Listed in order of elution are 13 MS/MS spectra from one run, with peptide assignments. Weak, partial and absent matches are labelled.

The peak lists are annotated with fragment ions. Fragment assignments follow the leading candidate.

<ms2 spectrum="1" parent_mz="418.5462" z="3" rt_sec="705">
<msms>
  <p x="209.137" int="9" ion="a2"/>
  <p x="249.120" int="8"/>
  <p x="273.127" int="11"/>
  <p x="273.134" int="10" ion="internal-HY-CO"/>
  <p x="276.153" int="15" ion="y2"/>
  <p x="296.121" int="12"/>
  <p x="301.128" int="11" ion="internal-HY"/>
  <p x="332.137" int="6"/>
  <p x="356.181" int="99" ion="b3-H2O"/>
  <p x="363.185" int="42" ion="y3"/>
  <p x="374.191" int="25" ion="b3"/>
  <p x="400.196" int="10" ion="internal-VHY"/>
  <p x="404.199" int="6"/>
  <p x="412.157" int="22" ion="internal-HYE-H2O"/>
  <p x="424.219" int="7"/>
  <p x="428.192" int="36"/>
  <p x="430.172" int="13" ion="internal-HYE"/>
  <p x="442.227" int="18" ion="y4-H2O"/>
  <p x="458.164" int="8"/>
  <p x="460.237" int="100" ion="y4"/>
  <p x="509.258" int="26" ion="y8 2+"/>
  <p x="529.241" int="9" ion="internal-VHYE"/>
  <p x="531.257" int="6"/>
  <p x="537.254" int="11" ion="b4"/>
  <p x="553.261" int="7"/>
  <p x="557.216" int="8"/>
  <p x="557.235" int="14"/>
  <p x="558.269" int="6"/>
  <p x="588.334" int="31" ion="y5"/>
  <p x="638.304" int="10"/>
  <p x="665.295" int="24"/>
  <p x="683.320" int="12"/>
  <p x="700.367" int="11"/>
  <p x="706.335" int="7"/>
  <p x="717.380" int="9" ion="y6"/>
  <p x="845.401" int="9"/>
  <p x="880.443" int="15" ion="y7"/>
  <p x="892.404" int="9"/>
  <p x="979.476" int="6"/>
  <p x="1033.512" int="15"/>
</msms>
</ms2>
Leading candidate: HVHYEKPSEK
Assignment confidence: near certain, 99%
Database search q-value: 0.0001
Order not shown by the fragments: H1-V2, E9-K10

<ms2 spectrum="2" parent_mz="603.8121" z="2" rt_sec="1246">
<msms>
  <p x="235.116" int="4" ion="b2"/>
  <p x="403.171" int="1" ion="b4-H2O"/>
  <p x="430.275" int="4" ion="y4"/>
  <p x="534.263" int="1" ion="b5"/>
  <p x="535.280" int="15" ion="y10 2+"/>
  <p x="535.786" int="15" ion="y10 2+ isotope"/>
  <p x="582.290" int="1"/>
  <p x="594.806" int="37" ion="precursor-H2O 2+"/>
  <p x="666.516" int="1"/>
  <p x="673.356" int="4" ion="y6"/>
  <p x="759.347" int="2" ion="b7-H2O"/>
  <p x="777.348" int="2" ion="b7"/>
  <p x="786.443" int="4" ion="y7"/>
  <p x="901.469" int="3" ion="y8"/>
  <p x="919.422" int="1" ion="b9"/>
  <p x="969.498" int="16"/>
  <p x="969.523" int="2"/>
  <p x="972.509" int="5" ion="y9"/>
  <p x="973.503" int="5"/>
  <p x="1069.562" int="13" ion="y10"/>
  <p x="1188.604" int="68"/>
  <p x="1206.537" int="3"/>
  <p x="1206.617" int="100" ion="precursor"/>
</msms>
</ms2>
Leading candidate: HPADLQDAAIR
Assignment confidence: near certain, 99%
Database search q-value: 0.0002
Order not shown by the fragments: Q6-D7, I10-R11

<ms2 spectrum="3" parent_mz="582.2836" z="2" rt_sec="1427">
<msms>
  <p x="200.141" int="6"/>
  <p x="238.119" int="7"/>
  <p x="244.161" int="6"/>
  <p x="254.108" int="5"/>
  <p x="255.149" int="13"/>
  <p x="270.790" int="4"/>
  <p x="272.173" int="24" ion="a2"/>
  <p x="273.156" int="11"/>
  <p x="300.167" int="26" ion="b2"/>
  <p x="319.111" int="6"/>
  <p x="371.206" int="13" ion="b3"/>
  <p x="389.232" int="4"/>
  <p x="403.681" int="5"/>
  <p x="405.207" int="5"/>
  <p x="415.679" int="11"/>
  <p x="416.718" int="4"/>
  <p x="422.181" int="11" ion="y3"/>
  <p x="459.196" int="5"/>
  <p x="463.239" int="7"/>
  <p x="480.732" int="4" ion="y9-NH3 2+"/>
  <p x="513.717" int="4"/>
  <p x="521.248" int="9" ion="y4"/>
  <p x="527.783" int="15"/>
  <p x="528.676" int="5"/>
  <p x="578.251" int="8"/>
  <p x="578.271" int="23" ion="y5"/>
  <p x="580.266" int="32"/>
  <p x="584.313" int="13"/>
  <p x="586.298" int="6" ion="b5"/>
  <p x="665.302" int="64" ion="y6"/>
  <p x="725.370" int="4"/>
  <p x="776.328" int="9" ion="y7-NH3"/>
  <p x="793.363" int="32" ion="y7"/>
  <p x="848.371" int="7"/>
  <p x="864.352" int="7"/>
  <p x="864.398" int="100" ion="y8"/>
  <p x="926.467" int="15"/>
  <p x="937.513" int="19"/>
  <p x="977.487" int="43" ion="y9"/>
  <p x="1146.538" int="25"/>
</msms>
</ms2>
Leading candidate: WLAQSGVC(cam)SR
Assignment confidence: near certain, 99%
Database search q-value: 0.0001
Order not shown by the fragments: C8-R10

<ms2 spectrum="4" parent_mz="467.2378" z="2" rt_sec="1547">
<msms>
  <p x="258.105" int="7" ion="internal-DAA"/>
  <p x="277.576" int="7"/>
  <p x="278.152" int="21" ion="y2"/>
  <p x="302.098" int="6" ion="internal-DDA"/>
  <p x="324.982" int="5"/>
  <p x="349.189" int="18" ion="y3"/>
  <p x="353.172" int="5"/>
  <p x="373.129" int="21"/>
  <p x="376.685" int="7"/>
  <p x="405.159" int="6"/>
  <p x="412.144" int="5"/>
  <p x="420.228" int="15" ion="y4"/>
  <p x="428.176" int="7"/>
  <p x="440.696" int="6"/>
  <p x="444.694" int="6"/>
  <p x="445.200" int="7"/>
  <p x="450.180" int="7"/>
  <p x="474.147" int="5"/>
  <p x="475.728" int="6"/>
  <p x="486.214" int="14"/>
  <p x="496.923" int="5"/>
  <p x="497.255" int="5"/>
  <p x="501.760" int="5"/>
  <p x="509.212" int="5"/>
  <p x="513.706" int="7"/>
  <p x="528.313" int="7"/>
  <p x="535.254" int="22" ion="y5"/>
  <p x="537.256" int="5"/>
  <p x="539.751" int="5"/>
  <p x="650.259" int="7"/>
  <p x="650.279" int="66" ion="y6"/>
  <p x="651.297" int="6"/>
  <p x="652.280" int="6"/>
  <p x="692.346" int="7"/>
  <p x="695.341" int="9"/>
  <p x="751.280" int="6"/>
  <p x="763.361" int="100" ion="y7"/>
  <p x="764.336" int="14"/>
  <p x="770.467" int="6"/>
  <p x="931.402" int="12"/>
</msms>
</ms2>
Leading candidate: GIIDDAAMK
Assignment confidence: near certain, 99%
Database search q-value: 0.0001
Order not shown by the fragments: G1-I2, M8-K9

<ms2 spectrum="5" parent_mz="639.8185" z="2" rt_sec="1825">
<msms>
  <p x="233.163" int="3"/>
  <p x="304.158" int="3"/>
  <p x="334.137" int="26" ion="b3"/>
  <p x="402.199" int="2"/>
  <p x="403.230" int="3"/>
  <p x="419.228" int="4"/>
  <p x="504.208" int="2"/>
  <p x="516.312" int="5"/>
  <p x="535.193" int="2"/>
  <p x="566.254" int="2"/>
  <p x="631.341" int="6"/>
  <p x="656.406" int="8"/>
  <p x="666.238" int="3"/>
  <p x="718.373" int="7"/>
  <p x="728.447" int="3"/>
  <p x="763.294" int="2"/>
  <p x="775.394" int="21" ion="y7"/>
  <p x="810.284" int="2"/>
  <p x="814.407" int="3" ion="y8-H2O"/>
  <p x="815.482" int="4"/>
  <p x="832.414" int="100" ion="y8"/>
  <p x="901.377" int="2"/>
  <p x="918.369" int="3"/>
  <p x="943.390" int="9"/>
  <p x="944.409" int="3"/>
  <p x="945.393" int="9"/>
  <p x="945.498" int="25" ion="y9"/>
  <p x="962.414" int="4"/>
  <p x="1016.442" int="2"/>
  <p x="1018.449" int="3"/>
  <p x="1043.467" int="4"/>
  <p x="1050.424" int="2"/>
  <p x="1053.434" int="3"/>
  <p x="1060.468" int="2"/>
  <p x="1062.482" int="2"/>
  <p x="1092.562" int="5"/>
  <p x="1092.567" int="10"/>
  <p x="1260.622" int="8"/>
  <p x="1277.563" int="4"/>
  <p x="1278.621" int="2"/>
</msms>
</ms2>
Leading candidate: DFALGETADAIR
Assignment confidence: very likely, 90%
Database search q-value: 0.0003
Order not shown by the fragments: D1-A3, E6-R12

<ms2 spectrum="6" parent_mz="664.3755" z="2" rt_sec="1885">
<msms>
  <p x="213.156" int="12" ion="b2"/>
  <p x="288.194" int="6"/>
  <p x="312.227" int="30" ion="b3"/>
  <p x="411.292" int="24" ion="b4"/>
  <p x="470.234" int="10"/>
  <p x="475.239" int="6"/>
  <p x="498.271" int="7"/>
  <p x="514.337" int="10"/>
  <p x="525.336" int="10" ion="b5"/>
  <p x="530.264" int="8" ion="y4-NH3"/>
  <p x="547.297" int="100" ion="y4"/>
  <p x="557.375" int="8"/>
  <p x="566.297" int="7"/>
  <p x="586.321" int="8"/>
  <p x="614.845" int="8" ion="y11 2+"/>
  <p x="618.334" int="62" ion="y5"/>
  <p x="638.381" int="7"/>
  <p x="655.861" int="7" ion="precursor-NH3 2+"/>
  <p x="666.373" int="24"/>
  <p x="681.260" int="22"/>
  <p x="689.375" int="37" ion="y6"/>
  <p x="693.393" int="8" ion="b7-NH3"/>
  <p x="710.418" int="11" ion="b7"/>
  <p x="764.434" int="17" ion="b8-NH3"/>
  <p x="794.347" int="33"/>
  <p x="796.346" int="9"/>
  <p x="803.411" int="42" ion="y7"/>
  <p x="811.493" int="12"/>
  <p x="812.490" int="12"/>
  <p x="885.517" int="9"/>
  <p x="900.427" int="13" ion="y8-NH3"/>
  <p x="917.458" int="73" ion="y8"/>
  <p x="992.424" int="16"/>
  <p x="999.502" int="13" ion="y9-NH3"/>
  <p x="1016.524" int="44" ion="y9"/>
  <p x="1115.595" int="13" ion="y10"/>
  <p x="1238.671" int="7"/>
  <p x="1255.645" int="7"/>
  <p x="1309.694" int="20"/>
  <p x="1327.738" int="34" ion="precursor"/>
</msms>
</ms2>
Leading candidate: VLVVNNAAPFQR
Assignment confidence: near certain, 99%
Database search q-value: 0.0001
Order not shown by the fragments: P9-R12

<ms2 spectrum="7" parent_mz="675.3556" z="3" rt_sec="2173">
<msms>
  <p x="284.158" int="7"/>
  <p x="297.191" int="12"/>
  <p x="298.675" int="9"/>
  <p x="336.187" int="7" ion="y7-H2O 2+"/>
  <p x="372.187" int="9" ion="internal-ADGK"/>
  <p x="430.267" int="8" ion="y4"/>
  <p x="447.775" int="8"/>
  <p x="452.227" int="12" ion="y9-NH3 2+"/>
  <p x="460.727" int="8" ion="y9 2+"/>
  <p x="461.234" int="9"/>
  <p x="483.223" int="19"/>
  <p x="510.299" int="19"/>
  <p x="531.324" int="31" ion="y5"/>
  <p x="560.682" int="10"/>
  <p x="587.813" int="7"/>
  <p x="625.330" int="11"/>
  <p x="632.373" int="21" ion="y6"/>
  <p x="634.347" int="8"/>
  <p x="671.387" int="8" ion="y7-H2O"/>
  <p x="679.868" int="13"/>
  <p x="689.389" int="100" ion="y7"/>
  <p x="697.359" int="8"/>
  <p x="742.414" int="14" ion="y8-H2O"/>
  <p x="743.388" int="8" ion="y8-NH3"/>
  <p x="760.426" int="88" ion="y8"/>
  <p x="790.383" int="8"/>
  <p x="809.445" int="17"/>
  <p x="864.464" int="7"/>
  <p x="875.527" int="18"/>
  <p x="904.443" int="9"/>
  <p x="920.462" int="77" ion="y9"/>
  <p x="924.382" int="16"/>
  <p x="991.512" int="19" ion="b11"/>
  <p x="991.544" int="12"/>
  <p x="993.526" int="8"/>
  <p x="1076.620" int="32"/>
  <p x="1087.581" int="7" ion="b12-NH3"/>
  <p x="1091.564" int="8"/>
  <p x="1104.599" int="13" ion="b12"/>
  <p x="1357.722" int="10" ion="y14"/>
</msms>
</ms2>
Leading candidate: (pyro)-QALADGKPVAGIC(cam)AGTTALAR
Assignment confidence: very likely, 90%
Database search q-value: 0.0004
Order not shown by the fragments: Q1-K7, P8-G11, A18-R21

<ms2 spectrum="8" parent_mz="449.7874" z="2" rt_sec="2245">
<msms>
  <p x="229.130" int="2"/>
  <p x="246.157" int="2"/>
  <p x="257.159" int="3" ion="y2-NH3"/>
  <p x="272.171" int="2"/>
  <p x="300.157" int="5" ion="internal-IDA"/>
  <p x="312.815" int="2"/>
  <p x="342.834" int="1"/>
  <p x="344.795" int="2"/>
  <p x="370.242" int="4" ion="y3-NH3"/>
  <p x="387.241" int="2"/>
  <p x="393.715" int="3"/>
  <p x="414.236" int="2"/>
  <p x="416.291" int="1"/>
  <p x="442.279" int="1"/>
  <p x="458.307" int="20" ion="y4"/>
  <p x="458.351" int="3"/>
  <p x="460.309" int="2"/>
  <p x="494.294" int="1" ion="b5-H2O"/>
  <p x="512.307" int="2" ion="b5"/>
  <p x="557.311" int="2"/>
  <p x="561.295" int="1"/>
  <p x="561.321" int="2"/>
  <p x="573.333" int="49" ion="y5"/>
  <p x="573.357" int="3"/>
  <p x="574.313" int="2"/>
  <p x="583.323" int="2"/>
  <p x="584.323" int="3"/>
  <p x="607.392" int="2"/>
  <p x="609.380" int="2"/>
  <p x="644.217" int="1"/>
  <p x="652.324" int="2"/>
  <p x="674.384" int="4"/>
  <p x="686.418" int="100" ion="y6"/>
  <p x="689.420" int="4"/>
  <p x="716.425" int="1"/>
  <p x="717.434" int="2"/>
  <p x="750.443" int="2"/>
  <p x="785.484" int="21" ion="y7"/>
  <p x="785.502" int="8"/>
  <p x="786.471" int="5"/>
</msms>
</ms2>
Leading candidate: IVIDALVR
Assignment confidence: near certain, 99%
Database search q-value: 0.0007
Order not shown by the fragments: L6-R8

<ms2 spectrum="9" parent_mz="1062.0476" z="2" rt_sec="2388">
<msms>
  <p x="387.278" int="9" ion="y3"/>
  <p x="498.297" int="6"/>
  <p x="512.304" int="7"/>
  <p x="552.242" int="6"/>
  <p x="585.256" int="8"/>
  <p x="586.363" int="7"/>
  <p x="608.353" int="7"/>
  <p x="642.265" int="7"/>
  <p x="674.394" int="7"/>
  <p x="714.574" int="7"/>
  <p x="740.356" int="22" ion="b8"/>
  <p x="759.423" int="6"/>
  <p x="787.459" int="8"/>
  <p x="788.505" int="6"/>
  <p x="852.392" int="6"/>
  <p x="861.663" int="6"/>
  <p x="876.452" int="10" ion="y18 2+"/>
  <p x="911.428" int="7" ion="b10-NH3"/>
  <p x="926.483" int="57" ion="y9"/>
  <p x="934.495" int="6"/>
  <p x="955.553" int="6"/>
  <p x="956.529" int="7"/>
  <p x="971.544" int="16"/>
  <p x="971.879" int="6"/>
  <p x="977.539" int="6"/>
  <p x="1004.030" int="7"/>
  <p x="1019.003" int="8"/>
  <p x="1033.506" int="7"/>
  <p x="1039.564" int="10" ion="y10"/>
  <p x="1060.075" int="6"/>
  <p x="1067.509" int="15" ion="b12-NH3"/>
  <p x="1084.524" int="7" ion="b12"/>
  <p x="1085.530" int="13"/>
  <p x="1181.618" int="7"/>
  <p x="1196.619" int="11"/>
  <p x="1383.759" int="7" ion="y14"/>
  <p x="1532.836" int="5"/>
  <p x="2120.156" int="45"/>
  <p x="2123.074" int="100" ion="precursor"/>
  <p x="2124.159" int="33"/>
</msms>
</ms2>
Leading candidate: VASNPDGVTSGVIPGGPC(cam)AVLR
Assignment confidence: toss-up, 60%

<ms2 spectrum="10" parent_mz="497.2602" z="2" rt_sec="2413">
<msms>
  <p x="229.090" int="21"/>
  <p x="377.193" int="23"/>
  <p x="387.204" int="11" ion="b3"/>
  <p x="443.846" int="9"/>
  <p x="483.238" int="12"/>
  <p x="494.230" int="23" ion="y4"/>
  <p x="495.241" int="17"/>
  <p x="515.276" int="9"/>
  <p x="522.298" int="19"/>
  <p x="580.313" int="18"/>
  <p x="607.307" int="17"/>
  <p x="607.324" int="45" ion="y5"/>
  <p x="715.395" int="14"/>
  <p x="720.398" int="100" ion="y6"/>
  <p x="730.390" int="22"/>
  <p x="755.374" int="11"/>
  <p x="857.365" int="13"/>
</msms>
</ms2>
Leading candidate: C(cam)ILLFDGR
Assignment confidence: very likely, 90%
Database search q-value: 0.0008
Order not shown by the fragments: C1-I2, F5-R8

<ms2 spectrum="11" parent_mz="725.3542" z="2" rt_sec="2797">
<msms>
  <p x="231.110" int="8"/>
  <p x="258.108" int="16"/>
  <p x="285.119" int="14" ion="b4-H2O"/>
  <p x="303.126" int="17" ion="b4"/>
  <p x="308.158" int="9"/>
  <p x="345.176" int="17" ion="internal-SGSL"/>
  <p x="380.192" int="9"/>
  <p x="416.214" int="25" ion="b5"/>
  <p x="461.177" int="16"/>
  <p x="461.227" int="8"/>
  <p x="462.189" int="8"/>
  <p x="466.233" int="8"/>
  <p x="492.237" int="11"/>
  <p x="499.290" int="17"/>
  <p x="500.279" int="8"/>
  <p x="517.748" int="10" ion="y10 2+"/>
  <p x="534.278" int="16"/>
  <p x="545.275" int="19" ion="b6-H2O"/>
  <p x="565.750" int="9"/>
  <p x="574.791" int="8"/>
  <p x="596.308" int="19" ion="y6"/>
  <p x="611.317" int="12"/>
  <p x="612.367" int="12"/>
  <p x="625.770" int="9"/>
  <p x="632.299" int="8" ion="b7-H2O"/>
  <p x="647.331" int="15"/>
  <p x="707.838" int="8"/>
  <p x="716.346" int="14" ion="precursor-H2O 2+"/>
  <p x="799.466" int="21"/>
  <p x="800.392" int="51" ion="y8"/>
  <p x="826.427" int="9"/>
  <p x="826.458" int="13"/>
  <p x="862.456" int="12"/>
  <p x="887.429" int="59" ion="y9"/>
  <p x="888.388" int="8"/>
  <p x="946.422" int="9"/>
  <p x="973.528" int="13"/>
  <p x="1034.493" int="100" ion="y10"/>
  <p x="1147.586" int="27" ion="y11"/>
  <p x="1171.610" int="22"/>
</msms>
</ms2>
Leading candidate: ASGSLFSGFGGFSTK
Assignment confidence: very likely, 90%
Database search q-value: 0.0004
Order not shown by the fragments: A1-S4, G8-F9, G10-K15

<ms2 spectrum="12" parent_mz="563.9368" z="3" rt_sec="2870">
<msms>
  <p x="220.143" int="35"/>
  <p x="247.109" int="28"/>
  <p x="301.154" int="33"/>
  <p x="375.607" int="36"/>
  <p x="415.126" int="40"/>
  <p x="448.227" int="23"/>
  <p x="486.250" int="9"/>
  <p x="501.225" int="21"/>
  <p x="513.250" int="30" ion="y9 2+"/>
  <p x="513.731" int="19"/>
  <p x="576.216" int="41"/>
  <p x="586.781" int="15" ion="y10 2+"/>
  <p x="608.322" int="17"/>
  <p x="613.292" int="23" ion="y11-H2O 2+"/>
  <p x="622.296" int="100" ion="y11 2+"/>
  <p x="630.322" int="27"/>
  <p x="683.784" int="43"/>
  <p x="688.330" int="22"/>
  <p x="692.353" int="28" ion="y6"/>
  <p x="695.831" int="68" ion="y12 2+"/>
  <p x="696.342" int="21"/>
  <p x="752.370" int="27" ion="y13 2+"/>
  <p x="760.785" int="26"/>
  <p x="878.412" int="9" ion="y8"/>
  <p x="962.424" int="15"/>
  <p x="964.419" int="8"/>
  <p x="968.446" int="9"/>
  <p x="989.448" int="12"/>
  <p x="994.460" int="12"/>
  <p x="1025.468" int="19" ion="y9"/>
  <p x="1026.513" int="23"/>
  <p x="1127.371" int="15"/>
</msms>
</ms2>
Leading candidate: ADLFAFFDAHGVDHK
Assignment confidence: near certain, 99%
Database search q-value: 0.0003
Order not shown by the fragments: A1-D2, D8-A9, H10-K15

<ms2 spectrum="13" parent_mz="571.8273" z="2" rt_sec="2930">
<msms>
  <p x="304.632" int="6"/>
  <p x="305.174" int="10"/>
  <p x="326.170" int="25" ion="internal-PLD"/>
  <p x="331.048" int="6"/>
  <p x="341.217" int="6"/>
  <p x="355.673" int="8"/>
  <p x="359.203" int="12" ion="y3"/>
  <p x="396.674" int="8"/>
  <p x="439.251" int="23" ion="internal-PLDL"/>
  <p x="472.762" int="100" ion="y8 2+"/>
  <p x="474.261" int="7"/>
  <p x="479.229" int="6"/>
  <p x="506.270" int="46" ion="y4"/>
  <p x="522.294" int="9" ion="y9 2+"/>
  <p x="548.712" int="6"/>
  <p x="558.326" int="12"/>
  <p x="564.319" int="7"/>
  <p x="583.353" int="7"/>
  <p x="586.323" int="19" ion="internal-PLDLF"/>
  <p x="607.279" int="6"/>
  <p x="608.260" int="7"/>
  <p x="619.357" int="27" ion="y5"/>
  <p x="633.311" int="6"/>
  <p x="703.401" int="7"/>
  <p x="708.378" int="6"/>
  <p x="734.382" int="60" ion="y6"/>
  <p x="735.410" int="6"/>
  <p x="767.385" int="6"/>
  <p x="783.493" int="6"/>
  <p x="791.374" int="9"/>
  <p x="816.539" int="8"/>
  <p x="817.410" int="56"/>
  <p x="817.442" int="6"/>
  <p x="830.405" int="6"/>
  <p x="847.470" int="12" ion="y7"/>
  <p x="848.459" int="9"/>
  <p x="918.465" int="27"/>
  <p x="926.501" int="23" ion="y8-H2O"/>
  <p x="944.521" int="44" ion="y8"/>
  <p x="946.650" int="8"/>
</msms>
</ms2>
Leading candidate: VVPLDLFPSR
Assignment confidence: near certain, 99%
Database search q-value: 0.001
Order not shown by the fragments: P8-R10

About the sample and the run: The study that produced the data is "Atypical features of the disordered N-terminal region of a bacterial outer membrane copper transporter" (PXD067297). The sample material stems from Caulobacter vibrioides NA1000. Recorded for this sample: strain: NA1000; medium: PYE. Proteins were digested with trypsin. MS used: timsTOF Pro.